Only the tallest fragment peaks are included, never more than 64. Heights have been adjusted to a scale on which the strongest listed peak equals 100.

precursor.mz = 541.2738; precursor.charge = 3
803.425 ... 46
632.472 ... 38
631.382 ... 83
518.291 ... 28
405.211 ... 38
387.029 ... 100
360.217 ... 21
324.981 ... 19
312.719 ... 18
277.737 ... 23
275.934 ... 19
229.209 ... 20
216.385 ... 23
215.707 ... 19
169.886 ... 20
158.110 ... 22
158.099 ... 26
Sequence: YDLEQGLGDLLTER (confidence 90%)
Chemical formula: C70H112N18O26
Calculated mass: 1620.7995 Da
Error: +0.0 ppm
Matched intensity: 35%
Bonds covered: 4 of 13
Protein's organism: Homo sapiens
Precursor neutral mass: 1620.800 Da
Order not shown by the fragments: Y1-L7, G8-D9, T12-R14
Fragment matches: 405.211 [y3]; 518.291 [y4]; 631.382 [y5]; 803.425 [y7]

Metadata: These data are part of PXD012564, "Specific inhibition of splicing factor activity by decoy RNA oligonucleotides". Sample from Homo sapiens. Sample details: strain: HEK293; material: nuclear extract; extract: biotinylated RNA oligonucleotide pull-down. enzyme=trypsin. Measurements were performed with Q Exactive as the instrument. Where isotope peaks gave a fragment's charge, it was converted to its singly charged m/z.